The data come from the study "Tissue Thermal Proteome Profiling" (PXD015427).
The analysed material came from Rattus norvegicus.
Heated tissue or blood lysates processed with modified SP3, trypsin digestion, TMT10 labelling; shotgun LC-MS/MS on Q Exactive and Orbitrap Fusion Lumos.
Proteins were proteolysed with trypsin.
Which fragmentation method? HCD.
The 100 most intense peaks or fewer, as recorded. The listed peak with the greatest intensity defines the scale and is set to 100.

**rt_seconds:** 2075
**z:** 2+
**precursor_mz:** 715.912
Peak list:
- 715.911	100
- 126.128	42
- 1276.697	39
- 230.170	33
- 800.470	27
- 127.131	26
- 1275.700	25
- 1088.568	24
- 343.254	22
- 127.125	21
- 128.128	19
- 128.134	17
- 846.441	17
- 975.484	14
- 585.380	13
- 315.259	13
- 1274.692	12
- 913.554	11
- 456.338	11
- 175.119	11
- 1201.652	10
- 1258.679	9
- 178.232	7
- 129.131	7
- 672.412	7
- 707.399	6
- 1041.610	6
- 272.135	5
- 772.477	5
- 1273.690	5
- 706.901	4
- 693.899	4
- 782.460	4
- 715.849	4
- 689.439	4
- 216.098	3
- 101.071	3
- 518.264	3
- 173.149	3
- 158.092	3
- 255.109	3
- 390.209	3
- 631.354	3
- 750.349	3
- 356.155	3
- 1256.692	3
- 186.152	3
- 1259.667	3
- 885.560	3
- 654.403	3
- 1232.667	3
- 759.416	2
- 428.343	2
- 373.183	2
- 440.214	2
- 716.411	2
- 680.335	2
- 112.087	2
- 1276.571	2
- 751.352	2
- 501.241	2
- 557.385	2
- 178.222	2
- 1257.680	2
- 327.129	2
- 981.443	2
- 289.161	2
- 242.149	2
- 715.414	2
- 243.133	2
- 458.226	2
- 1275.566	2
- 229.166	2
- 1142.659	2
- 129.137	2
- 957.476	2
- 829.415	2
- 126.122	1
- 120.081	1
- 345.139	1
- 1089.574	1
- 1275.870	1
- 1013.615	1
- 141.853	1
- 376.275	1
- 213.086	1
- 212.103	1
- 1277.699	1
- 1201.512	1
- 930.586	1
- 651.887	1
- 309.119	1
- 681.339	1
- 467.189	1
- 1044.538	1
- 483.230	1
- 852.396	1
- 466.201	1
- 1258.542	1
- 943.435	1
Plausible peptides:
  [TMT6plex]-LIESQIQTNR (99%)
Bond coverage: 9 of 9
Protein match: transketolase (Tktl2, D3ZHE7)
Taxon: Rattus norvegicus
Stretches of unproven order: none
Peaks accounted for: y1 (175.119) | y2 (289.161) | y3 (390.209) | y4 (518.264) | y5 (631.354) | y6 (759.416) | y7 (846.441) | y8 (975.484) | y9 (1088.568) | b1 (343.254) | b2 (456.338) | b3 (585.380) | b4 (672.412) | b5 (800.470) | b6 (913.554) | b7 (1041.610) | b8 (1142.659) | b9 (1256.692) | y1-NH3 (158.092) | y2-NH3 (272.135) | y3-NH3 (373.183) | y4-NH3 (501.241) | y7-NH3 (829.415) | y8-H2O (957.476) | b4-H2O (654.403) | b5-H2O (782.460) | a1 (315.259) | a2 (428.343) | a3 (557.385) | a5 (772.477) | a6 (885.560) | a7 (1013.615) | precursor-H2O++ (706.901) | precursor-NH3++ (707.399) | precursor++ (715.911) | internal SQ (216.098) | internal QI (242.149) | internal IE (243.133) | internal ESQ-H2O (327.129) | internal ESQ (345.139) | internal IESQ (458.226) | imm(Q) (101.071) | imm(R-NH3) (112.087) | cleaved tag (230.170) | reporter (126.122) | reporter (126.128) | reporter (127.125) | reporter (127.131) | reporter (128.128) | reporter (128.134) | reporter (129.131) | reporter (129.137) | precursor++ M+1 (716.411) | y9 M+1 (1089.574)